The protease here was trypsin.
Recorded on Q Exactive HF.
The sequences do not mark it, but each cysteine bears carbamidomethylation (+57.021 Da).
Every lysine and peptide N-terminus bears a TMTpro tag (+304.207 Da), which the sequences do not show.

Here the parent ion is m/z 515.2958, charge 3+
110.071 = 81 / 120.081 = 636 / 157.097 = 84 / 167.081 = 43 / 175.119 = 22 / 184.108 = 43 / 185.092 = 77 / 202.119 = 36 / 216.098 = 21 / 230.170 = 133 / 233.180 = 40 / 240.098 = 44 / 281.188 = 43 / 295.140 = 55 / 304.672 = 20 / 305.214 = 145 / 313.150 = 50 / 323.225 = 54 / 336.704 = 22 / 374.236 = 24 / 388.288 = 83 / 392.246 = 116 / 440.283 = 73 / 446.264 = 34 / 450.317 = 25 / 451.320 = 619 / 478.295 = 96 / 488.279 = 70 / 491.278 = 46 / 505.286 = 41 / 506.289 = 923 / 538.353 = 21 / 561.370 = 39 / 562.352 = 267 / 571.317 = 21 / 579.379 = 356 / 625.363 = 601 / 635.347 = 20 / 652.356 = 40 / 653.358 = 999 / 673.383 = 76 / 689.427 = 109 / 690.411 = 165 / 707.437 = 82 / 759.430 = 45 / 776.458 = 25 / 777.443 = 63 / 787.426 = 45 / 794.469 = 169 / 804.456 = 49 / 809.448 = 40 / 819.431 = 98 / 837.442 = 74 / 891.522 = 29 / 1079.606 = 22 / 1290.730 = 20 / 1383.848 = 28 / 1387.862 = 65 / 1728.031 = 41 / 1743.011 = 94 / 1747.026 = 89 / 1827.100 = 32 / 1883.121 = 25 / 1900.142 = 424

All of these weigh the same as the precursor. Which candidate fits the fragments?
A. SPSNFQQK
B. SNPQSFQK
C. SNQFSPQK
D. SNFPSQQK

Candidate D: SNFPSQQK.

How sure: 0.99
Peak assignments:
451.320 y1
579.379 y2
707.437 y3
794.469 y4
891.522 y5
446.264 y5²⁺
392.246 b1
506.289 b2
653.358 b3
837.442 b5
561.370 y2-H2O
562.352 y2-NH3
689.427 y3-H2O
690.411 y3-NH3
776.458 y4-H2O
777.443 y4-NH3
488.279 b2-H2O
635.347 b3-H2O
819.431 b5-H2O
478.295 a2
625.363 a3
809.448 a5
157.097 internal-PS-CO
167.081 internal-PS-H2O
185.092 internal-PS
216.098 internal-SQ
295.140 internal-PSQ-H2O
313.150 internal-PSQ
120.081 immonium F
305.214 cleaved tag